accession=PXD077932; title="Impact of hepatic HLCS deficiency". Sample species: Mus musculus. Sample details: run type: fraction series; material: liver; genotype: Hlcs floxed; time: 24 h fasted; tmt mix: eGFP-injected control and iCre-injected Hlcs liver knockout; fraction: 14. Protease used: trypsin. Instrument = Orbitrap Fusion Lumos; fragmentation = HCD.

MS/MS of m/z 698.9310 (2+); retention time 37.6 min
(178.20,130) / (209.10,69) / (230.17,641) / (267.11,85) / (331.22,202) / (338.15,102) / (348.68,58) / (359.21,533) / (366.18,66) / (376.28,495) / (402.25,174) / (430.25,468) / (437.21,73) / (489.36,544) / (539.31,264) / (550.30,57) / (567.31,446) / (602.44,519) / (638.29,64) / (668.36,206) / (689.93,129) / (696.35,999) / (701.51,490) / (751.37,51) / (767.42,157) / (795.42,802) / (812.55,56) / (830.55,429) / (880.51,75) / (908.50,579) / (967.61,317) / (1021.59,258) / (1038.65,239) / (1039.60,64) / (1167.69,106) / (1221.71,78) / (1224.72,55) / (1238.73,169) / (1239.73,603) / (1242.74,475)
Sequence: [+229.1629]-EAHEVILK[+229.1629]
Est. probability: 0.99
Mods: a TMT 6/10/11-plex tag on the N-terminus and a TMT 6/10/11-plex tag on K8
Chemical formula: C58[13C]8H111N13[15N]2O17
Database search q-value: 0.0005
Species: Mus musculus
Neutral mass: 1395.847 Da
Assignments: 376.28 is y1+; 489.36 is y2+; 602.44 is y3+; 701.51 is y4+; 830.55 is y5+; 967.61 is y6+; 1038.65 is y7+; 359.21 is b1+; 430.25 is b2+; 567.31 is b3+; 696.35 is b4+; 348.68 is b4++; 795.42 is b5+; 908.50 is b6+; 1021.59 is b7+; 812.55 is y5-H2O+; 331.22 is a1+; 402.25 is a2+; 539.31 is a3+; 668.36 is a4+; 767.42 is a5+; 880.51 is a6+; 689.93 is precursor-H2O++; 209.10 is internal-AH; 267.11 is internal-HE; 338.15 is internal-AHE; 366.18 is internal-HEV; 437.21 is internal-AHEV; 230.17 is whole tag